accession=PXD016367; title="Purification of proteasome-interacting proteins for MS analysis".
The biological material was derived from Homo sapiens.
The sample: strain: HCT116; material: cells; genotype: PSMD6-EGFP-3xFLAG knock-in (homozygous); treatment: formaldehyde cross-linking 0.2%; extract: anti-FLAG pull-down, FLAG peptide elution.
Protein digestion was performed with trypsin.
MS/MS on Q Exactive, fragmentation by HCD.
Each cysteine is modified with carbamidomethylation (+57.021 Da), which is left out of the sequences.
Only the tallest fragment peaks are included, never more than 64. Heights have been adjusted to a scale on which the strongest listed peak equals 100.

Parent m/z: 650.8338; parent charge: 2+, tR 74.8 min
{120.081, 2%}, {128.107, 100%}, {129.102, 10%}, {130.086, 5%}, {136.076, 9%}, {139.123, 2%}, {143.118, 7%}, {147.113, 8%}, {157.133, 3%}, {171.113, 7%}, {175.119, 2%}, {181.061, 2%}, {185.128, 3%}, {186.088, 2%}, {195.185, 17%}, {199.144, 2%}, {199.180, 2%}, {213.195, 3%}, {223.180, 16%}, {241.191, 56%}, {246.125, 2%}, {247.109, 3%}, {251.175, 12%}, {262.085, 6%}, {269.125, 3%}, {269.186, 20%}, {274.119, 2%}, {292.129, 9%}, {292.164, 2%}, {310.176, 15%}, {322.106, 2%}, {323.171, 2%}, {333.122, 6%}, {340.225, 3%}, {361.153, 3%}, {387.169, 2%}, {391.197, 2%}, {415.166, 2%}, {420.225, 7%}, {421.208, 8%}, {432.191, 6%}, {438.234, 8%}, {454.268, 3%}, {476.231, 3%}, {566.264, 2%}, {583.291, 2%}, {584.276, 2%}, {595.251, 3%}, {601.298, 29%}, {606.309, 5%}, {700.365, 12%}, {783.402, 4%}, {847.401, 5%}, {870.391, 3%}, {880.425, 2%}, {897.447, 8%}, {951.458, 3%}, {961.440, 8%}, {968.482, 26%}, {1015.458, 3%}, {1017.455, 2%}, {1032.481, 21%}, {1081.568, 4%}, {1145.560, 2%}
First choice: [+42.0106]-LLANM[+15.9949]VYQYK
Conf.: probable, 85%
Formula: C60H93N13O17S; Calculated mass: 1299.6533 Da; Mass error: -0.2 ppm; Bond coverage: 9 of 9; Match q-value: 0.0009; Species: Homo sapiens; Measured neutral mass: 1299.653 Da
Peak identities: {"a1": 128.107, "a2": 241.191, "b5": 601.298, "y8-CH4SO": 968.482, "y8": 1032.481, "b2": 269.186, "y2": 310.176, "b2-H2O": 251.175, "b6": 700.365, "y1-H2O": 129.102, "Imm-Y": 136.076, "int YQ": 292.129, "y7-CH4SO": 897.447, "y7": 961.440, "y3": 438.234, "y1": 147.113, "y3-NH3": 421.208, "y3-H2O": 420.225, "int ANM[+15.9949]": 333.122, "int NM[+15.9949]": 262.085, "int ANM[+15.9949]V": 432.191, "y1-NH3": 130.086, "y6": 847.401, "y9-CH4SO": 1081.568, "y6-CH4SO": 783.402, "b3": 340.225, "int NM[+15.9949]V": 361.153, "b4": 454.268, "int M[+15.9949]V": 247.109, "int LA-CO": 157.133, "int LA": 185.128, "y8-NH3": 1015.458, "y2-H2O": 292.164, "int VYQ": 391.197, "y9": 1145.560, "int AN": 186.088, "b5-NH3": 584.276, "b5-H2O": 583.291}